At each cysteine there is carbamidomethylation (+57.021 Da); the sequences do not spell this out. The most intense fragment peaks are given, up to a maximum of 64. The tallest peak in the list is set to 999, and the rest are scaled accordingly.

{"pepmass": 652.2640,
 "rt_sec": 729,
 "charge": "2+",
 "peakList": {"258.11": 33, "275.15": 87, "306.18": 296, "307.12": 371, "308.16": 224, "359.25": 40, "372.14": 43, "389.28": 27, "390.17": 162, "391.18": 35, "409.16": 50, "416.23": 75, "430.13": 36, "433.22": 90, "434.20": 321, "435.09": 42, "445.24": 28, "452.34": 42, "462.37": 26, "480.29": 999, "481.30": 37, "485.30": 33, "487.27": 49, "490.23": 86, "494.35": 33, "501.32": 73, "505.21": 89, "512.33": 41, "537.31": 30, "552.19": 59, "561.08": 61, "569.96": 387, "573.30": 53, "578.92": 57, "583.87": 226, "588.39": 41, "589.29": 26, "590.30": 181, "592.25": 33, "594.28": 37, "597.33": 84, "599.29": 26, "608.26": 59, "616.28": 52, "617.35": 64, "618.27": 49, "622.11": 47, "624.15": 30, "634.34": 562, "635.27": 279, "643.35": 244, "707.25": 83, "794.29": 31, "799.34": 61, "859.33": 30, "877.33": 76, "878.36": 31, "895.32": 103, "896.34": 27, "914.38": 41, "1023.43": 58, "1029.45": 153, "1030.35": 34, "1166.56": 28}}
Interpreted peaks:
409.16	y3 +KDF
597.33	y5 +ST
799.34	y7 +SD
914.38	y8 +D
1029.45	y9 +D
1166.56	y10 +H
583.87	y10^2
275.15	b2 +HH
390.17	b3 +D
505.21	b4 +D
592.25	b5 +S
707.25	b6 +D
794.29	b7 +S
895.32	b8 +T
1023.43	b9 +K
569.96	b10^2 +D
372.14	b3-H2O
487.27	b4-H2O
877.33	b8-H2O
643.35	p-H2O^2
878.36	b8-H2O M+1
1030.35	y9 M+1
Candidate peptides: {"HHDDSDSTKDF": "99%"}
Chemical formula: C53H74N16O23
Error: +1.7 ppm
Backbone bonds with an ion: 10 of 10
Source protein: FRAS1-related extracellular matrix protein 1 (FREM1, Q5H8C1)
Organism: Homo sapiens
Neutral mass: 1302.513 Da
Residues the ladder does not order: none

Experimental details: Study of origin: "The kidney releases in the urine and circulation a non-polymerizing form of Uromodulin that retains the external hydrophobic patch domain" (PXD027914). organism=Homo sapiens. Sample conditions: method: Orbitrap Fusion Lumos, chymotrypsin digest, CID. Proteolysis was carried out with chymotrypsin. Ion dissociation was performed by CID. Fragment m/z values are accurate only to about 0.5.